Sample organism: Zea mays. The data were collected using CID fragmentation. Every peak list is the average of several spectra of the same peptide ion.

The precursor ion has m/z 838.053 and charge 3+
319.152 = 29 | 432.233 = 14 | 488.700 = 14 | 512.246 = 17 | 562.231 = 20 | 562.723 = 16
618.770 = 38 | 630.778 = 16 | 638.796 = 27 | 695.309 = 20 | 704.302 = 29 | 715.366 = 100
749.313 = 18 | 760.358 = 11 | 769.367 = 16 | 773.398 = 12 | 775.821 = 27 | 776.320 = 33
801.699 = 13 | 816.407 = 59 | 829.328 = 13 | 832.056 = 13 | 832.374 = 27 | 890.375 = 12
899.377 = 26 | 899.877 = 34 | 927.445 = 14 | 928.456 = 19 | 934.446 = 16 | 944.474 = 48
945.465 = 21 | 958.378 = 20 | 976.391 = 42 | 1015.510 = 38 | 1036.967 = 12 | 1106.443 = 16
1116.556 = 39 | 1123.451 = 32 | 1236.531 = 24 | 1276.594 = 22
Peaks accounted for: 319.152 y3; 432.233 y4; 512.246 internal PWLD; 638.796 y11²⁺; 715.366 y6; 760.358 y13-NH3²⁺; 816.407 y7; 829.328 b9; 832.056 precursor-H2O³⁺; 832.374 precursor-NH3³⁺; 927.445 y8-NH3; 944.474 y8; 945.465 y8+i; 958.378 b10-H2O; 976.391 b10; 1015.510 y9; 1106.443 b11-NH3; 1116.556 y10; 1123.451 b11; 1236.531 b12; 1276.594 y11
Suggested sequence: AGPDTN[+0.9840]GSQFFIC[+57.0215]TAQTPWLDGK
Reliability: 0.95
PTMs: deamidation on N6 and carbamidomethylation on C13
Calculated mass: 2511.1376 Da
Intensity explained: 61%
Cleavages seen: 11 of 22